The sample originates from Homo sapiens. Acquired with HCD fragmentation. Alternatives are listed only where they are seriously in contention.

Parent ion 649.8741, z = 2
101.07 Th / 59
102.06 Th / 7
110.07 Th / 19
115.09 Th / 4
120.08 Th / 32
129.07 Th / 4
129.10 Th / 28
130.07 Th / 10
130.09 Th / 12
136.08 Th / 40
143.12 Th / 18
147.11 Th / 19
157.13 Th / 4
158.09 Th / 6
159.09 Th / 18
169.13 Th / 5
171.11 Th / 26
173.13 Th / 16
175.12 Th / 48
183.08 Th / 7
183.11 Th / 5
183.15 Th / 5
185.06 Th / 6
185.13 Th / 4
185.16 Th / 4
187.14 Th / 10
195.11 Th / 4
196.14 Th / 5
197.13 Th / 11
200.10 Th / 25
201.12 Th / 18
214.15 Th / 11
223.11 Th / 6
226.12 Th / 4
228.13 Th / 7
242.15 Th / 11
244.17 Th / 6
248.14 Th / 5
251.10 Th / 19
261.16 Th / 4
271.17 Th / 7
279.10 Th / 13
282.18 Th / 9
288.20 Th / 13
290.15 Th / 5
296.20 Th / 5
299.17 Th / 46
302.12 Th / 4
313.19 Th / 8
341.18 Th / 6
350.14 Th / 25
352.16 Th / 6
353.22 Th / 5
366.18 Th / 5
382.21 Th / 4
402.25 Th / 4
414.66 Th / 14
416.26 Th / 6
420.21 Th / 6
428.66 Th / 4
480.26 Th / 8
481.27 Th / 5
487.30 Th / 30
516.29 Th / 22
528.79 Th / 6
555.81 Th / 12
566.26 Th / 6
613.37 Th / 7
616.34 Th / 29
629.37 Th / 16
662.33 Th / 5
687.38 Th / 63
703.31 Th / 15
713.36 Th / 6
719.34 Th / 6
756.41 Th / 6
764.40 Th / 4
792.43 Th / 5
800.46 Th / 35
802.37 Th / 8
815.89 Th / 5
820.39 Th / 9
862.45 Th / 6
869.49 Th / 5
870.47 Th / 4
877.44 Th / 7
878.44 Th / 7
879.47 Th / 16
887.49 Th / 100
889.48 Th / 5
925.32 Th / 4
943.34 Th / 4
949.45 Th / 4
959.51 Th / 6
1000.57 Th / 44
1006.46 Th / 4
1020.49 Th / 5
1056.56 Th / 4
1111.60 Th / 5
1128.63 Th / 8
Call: VAQLSLAEAQLR [very strong]
PTMs: none
Chemical formula: C56H99N17O18
Mass error: -1.3 ppm
Protein: Fermitin family homolog 3 (FERMT3, Q86UX7)
Order taken from the database: V1-A2
Matched peaks: {"y1": 175.12, "y2": 288.20, "y3": 416.26, "y4": 487.30, "y5": 616.34, "y6": 687.38, "y7": 800.46, "y8": 887.49, "y9": 1000.57, "y10": 1128.63, "b2": 171.11, "b3": 299.17, "y1-17": 158.09, "y8-18": 869.49, "y8-17": 870.47, "y10-17": 1111.60, "y10-18^2": 555.81, "b5-18": 481.27, "a2": 143.12, "a3": 271.17, "AQL internal": 313.19, "imm Q": 101.07, "imm E": 102.06}